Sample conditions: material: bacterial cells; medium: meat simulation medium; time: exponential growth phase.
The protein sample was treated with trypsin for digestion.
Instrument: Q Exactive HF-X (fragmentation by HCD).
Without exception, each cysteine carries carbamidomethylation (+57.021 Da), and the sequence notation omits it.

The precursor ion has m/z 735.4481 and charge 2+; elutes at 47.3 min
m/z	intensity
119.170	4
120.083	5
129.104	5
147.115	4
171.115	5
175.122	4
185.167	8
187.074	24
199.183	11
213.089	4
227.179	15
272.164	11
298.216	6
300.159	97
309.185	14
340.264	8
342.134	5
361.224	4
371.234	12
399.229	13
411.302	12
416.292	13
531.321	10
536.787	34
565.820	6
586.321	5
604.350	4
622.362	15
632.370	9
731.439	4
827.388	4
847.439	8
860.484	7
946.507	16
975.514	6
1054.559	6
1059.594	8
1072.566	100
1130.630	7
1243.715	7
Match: LILAIVQDKDSVR
Assignment confidence: high, 99%
Next best: n/a
Calculated monoisotopic mass: 1468.8613 Da
Bond coverage: 8 of 12
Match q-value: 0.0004
Assigned peaks:
119.170	4	?
120.083	5	?
129.104	5	?
147.115	4	?
171.115	5	?
175.122	4	y1
185.167	8	?
187.074	24	?
199.183	11	a2
213.089	4	?
227.179	15	b2
272.164	11	?
298.216	6	internal-ILA
300.159	97	?
309.185	14	?
340.264	8	b3
342.134	5	?
361.224	4	y3
371.234	12	?
399.229	13	?
411.302	12	b4
416.292	13	?
531.321	10	?
536.787	34	?
565.820	6	y10^2
586.321	5	?
604.350	4	y5
622.362	15	y11^2
632.370	9	?
731.439	4	?
827.388	4	?
847.439	8	y7
860.484	7	?
946.507	16	y8
975.514	6	?
1054.559	6	?
1059.594	8	y9
1072.566	100	?
1130.630	7	y10
1243.715	7	y11